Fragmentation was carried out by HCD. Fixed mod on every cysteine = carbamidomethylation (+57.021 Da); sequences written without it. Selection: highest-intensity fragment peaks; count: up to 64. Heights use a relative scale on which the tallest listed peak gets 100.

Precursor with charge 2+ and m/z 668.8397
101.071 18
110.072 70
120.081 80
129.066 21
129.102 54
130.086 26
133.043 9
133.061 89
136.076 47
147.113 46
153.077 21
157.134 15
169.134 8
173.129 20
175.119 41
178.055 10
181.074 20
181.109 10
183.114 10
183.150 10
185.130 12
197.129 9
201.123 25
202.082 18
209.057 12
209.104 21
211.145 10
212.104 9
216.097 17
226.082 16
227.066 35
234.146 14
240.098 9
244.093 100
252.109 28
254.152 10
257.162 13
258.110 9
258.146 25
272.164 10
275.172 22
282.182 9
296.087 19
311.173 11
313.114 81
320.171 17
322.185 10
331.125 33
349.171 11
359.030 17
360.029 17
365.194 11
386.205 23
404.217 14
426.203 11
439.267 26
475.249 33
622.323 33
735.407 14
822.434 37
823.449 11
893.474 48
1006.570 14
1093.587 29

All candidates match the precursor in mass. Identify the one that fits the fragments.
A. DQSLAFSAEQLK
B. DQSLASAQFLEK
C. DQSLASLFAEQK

Best fit: C
For the b and y ions, the match counts are 7 for A, 8 for B and 12 for C.

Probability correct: 99%
Peak annotations:
101.071: immonium Q
120.081: immonium F
129.102: y1-18
130.086: y1-17
147.113: y1
157.134: internal-LA-28
173.129: internal-SL-28
183.114: internal-SL-18
185.130: internal-LA
201.123: internal-SL
216.097: a2
226.082: b2-18
227.066: b2-17
240.098: internal-EQ-18
244.093: b2
257.162: y2-18
258.110: internal-EQ
258.146: y2-17
275.172: y2
313.114: b3-18
331.125: b3
386.205: y3-18
404.217: y3
426.203: b4-18
475.249: y4
622.323: y5
735.407: y6
822.434: y7
893.474: y8
1006.570: y9
1093.587: y10